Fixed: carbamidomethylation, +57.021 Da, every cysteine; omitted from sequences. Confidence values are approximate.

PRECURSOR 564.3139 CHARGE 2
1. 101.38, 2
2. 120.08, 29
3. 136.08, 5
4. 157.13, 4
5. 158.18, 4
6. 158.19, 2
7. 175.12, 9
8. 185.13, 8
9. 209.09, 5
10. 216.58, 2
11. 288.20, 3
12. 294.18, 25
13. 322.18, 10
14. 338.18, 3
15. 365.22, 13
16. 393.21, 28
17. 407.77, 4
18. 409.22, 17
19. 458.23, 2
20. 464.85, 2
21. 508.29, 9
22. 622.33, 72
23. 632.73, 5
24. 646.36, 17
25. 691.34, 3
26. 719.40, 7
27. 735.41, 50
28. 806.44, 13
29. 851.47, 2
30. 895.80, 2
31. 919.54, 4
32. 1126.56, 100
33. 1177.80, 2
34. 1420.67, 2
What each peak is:
175.12: y1
338.18: y2
409.22: y3
508.29: y4
622.33: y5
735.41: y6
806.44: y7
919.54: y8
209.09: b2
322.18: b3
393.21: b4
719.40: b7
294.18: a3
365.22: a4
157.13: LA-CO internal
185.13: LA internal
136.08: immonium Y
Peptide matches:
#1 (pyro)-QPLALNVAYR	confident, 99%
Modified residues: cyclisation to pyroglutamate on the N-terminus | Monoisotopic mass: 1126.6135 Da | Mass error: -0.2 ppm | Explained intensity: 60% | Cleavages seen: 8 of 9 | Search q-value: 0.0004 | Protein match: Interleukin enhancer-binding factor 2 (ILF2, Q12905) | Species: Homo sapiens | Neutral mass: 1126.613 Da

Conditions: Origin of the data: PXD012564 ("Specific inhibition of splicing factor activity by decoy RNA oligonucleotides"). Sample: Homo sapiens. Conditions of this sample: strain: HEK293; material: nuclear extract; extract: biotinylated RNA oligonucleotide pull-down. The peptides result from digestion with trypsin. Note that the instrument was Q Exactive. Peaks come from MaxQuant's processed lists, in which most multiply charged fragments are given as 1+.